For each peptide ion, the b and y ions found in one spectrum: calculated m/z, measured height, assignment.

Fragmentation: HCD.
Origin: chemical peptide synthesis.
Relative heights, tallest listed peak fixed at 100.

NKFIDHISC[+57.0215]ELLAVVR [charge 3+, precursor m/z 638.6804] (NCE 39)
175.119,34 "y1"
243.145,12 "b2"
252.152,1 "b4^2+"
274.187,9 "y2"
373.256,15 "y3"
378.195,9 "b6^2+"
390.214,12 "b3"
434.737,2 "b7^2+"
444.293,53 "y4"
478.253,1 "b8^2+"
480.271,1 "y8^2+"
503.298,4 "b4"
557.377,52 "y5"
558.269,3 "b9^2+"
580.329,1 "y10^2+"
618.325,8 "b5"
622.790,3 "b10^2+"
648.858,6 "y11^2+"
670.461,32 "y6"
706.372,4 "y12^2+"
755.383,16 "b6"
762.914,1 "y13^2+"
799.504,22 "y7"
836.448,5 "y14^2+"
868.468,3 "b7"
959.534,27 "y8"
1046.566,100 "y9"
1115.530,3 "b9"
1159.650,24 "y10"
1244.573,2 "b10"
1296.709,4 "y11"
1411.736,3 "y12"

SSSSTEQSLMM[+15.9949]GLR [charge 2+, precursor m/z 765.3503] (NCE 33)
175.071,38 "b2"
175.119,44 "y1"
345.224,38 "y3"
492.260,31 "y4"
623.300,59 "y5"
736.384,38 "y6"
823.416,100 "y7"
951.475,89 "y8"
1080.518,47 "y9"
1181.565,33 "y10"
1268.597,10 "y11"
1355.629,6 "y12"

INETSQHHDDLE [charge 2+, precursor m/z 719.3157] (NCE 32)
148.060,14 "y1"
228.134,58 "b2"
261.145,15 "y2"
357.177,27 "b3"
458.225,6 "b4"
531.734,4 "b9^2+"
541.231,7 "y9^2+"
589.247,100 "b10^2+"
605.752,10 "y10^2+"
628.257,41 "y5"
645.789,17 "b11^2+"
662.774,50 "y11^2+"
765.316,37 "y6"
810.374,6 "b7"
893.375,7 "y7"
947.433,6 "b8"
980.407,47 "y8"
1062.460,6 "b9"
1081.454,58 "y9"
1177.487,14 "b10"
1210.497,44 "y10"
1324.540,27 "y11"

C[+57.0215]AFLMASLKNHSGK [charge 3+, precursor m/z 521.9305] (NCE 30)
147.113,28 "y1"
204.134,12 "y2"
232.075,43 "b2"
291.166,13 "y3"
335.685,2 "y6^2+"
379.143,27 "b3"
428.225,5 "y4"
435.743,9 "y8^2+"
471.262,19 "y9^2+"
536.782,61 "y10^2+"
542.268,14 "y5"
593.324,50 "y11^2+"
666.858,100 "y12^2+"
670.363,21 "y6"
702.377,31 "y13^2+"
783.447,8 "y7"
870.479,20 "y8"
941.516,21 "y9"
1072.557,12 "y10"
1185.641,2 "y11"

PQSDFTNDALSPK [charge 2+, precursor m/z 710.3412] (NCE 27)
147.113,23 "y1"
226.119,92 "b2"
244.166,59 "y2"
313.151,20 "b3"
331.198,34 "y3"
428.178,20 "b4"
515.319,10 "y5"
744.389,15 "y7"
845.436,20 "y8"
992.505,33 "y9"
1107.532,15 "y10"
1194.564,100 "y11"
1322.622,13 "y12"

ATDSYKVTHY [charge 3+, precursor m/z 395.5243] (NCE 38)
173.092,12 "b2"
182.081,22 "y1"
319.140,100 "y2"
324.179,7 "y5^2+"
405.711,7 "y6^2+"
420.188,55 "y3"
449.227,8 "y7^2+"
506.740,7 "y8^2+"
519.256,33 "y4"
557.264,1 "y9^2+"
647.351,40 "y5"
810.414,8 "y6"
897.446,6 "y7"
1012.473,3 "y8"

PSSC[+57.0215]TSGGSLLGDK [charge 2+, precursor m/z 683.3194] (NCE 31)
147.113,33 "y1"
185.092,88 "b2"
262.140,19 "y2"
272.124,31 "b3"
319.161,86 "y3"
432.155,23 "b4"
432.245,46 "y4"
533.202,13 "b5"
545.329,13 "y5"
547.761,12 "y11^2+"
620.234,7 "b6"
632.361,9 "y6"
689.383,20 "y7"
746.404,60 "y8"
821.309,7 "b9"
833.436,100 "y9"
934.484,86 "y10"
1047.478,9 "b11"
1094.515,40 "y11"
1181.547,100 "y12"
1219.526,9 "b13"
1268.579,92 "y13"